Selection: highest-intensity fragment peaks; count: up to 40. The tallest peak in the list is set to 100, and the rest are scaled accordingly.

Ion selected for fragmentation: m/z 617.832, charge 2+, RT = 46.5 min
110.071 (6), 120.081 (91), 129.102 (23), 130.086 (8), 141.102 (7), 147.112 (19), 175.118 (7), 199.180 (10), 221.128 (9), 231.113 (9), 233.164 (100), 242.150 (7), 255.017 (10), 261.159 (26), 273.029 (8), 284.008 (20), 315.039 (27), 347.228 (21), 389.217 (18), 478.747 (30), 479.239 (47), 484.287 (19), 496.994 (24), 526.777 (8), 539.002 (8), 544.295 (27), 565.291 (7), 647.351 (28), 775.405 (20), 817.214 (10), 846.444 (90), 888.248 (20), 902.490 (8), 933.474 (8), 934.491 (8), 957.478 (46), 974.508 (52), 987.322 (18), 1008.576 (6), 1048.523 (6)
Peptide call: FLQAQYHSLK
Posterior probability: 99%
Modified residues: none
Formula: C58H87N15O15
Calculated mass: 1233.6506 Da
Matched intensity: 69%
Bond coverage: 8 of 9
Residues whose order the peaks leave open: S8-L9
Peak assignments:
110.071 6 imm. H
120.081 91 imm. F
129.102 23 y1-H2O
130.086 8 y1-NH3
141.102 7 ?
147.112 19 y1
175.118 7 ?
199.180 10 ?
221.128 9 ?
231.113 9 ?
233.164 100 a2
242.150 7 int LQ
255.017 10 ?
261.159 26 b2
273.029 8 ?
284.008 20 ?
315.039 27 ?
347.228 21 y3
389.217 18 b3
478.747 30 y8-H2O²⁺
479.239 47 ?
484.287 19 y4
496.994 24 ?
526.777 8 ?
539.002 8 ?
544.295 27 y9²⁺
565.291 7 ?
647.351 28 y5
775.405 20 y6
817.214 10 ?
846.444 90 y7
888.248 20 ?
902.490 8 ?
933.474 8 ?
934.491 8 ?
957.478 46 y8-NH3
974.508 52 y8
987.322 18 ?
1008.576 6 ?
1048.523 6 ?

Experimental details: Species of origin: Homo sapiens. Precursor fragmentation: HCD.